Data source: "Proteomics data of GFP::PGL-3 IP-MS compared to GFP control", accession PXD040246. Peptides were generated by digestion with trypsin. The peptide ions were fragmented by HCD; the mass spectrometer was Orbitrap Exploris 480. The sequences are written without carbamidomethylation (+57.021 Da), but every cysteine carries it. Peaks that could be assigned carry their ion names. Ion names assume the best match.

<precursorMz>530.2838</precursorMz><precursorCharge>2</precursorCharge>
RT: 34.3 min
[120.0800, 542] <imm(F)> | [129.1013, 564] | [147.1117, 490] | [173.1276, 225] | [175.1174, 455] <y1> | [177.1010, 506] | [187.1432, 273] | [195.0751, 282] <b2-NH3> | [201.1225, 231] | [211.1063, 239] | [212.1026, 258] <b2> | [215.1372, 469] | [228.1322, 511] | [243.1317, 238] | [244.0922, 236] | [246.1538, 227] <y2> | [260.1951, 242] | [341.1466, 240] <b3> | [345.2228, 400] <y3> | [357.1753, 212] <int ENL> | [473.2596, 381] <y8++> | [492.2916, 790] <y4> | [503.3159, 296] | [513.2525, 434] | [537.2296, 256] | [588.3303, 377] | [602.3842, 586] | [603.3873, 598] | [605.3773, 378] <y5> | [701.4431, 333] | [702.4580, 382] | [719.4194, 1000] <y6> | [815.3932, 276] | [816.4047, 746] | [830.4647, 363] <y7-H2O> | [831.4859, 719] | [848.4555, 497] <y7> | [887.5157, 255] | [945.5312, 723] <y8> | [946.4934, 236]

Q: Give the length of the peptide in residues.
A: Peptide length = 9 residues.

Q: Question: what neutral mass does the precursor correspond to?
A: Neutral mass: 1058.553 Da; formula: (m/z − 1.00728) × 2.

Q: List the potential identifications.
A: NPENLFVAR (0.99)